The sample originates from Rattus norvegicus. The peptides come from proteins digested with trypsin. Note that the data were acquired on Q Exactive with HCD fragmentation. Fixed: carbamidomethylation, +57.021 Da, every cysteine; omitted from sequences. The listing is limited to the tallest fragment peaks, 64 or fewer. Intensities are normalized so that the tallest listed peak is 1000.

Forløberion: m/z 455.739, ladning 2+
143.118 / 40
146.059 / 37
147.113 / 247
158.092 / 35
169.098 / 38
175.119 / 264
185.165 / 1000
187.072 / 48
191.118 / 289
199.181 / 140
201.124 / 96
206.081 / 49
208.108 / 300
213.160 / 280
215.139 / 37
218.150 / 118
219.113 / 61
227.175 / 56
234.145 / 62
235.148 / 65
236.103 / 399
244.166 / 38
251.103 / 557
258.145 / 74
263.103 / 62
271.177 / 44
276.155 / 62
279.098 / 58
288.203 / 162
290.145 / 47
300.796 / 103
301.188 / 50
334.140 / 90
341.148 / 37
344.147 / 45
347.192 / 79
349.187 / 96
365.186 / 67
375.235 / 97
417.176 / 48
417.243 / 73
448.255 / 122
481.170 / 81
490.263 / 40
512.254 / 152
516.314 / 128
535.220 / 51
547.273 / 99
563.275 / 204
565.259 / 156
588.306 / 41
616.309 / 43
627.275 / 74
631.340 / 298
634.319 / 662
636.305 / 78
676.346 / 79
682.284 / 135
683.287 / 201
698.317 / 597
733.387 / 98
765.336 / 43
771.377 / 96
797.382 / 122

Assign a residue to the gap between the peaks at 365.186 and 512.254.
That is a gap of 147.068, so it matches phenylalanine (F) (residue mass 147.068).

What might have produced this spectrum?
LVADFM[+15.9949]AK
Conf.: 99%

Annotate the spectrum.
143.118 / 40 ?
146.059 / 37 ?
147.113 / 247 y1
158.092 / 35 ?
169.098 / 38 ?
175.119 / 264 ?
185.165 / 1000 a2
187.072 / 48 ?
191.118 / 289 ?
199.181 / 140 ?
201.124 / 96 y2-NH3
206.081 / 49 ?
208.108 / 300 ?
213.160 / 280 b2
215.139 / 37 ?
218.150 / 118 y2
219.113 / 61 ?
227.175 / 56 ?
234.145 / 62 ?
235.148 / 65 ?
236.103 / 399 ?
244.166 / 38 ?
251.103 / 557 ?
258.145 / 74 ?
263.103 / 62 ?
271.177 / 44 ?
276.155 / 62 ?
279.098 / 58 ?
288.203 / 162 ?
290.145 / 47 ?
300.796 / 103 ?
301.188 / 50 y3-CH4SO
334.140 / 90 internal ADF
341.148 / 37 y6-NH3²⁺
344.147 / 45 ?
347.192 / 79 ?
349.187 / 96 ?
365.186 / 67 y3
375.235 / 97 ?
417.176 / 48 ?
417.243 / 73 ?
448.255 / 122 y4-CH4SO
481.170 / 81 ?
490.263 / 40 ?
512.254 / 152 y4
516.314 / 128 ?
535.220 / 51 ?
547.273 / 99 ?
563.275 / 204 ?
565.259 / 156 ?
588.306 / 41 ?
616.309 / 43 ?
627.275 / 74 y5
631.340 / 298 ?
634.319 / 662 y6-CH4SO
636.305 / 78 ?
676.346 / 79 ?
682.284 / 135 ?
683.287 / 201 ?
698.317 / 597 y6
733.387 / 98 y7-CH4SO
765.336 / 43 ?
771.377 / 96 ?
797.382 / 122 y7

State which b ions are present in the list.
b2.

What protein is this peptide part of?
Alcohol dehydrogenase 1 (Adh1, P06757), residues 333 to 340; it is shared, with other genes numbering 2.

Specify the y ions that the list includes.
y1, y2, y3, y4, y5, y6 and y7.

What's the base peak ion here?
The ion at m/z 185.165 is a2, corresponding to the first 2 residues (LV), charge 1+, minus CO.